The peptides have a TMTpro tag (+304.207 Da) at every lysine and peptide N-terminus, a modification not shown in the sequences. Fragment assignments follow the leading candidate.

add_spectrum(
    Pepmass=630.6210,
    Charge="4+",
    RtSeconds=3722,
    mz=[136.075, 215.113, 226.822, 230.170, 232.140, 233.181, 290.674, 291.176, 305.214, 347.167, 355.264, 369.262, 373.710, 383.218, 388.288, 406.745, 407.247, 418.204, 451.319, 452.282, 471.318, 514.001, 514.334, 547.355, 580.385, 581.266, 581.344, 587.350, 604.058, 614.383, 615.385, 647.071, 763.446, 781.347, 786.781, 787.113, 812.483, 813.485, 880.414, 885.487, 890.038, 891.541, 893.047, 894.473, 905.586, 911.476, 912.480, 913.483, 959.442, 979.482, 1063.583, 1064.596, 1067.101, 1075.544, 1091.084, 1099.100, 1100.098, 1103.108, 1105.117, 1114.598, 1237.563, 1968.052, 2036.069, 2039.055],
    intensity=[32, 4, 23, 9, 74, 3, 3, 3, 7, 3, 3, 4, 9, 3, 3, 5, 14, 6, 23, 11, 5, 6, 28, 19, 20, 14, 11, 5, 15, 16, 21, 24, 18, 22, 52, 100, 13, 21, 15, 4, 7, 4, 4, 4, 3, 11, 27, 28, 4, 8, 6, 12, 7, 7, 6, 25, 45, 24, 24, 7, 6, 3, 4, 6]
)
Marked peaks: y2+ (232.140), y3+ (347.167), y4+ (418.204), y5+ (581.266), y7+ (781.347), y8+ (880.414), y9+ (979.482), y11+ (1237.563), b1++ (369.262), b4+++ (471.318), b5+++ (514.334), b6+++ (547.355), b8++ (905.586), b8+++ (604.058), b9+++ (647.071), b12+++ (763.446), y2-NH3+ (215.113), imm. Y (136.075), intact tag (305.214)
Interpretation: KLKEEVVAEYADGR (prob. 0.99)
Modifications: only the fixed ones
Theoretical neutral mass: 2518.4577 Da
Precursor mass error: -1.1 ppm
Matched intensity: 32%
Cleavages seen: 11 of 13
Organism: Bdellovibrio bacteriovorus
Precursor neutral mass: 2518.455 Da
Residues whose order the peaks leave open: L2-K3, G13-R14

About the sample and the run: The biological material was derived from Bdellovibrio bacteriovorus HD100. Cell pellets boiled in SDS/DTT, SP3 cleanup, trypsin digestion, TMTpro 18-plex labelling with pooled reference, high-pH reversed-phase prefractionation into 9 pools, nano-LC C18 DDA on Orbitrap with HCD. Sample conditions: strain: HD100 and K-12 MG1655; material: cell pellet; genotype: wild type; medium: Ca/HEPES buffer. Peptides were produced with trypsin as the protease. Source instrument: Orbitrap Fusion Lumos.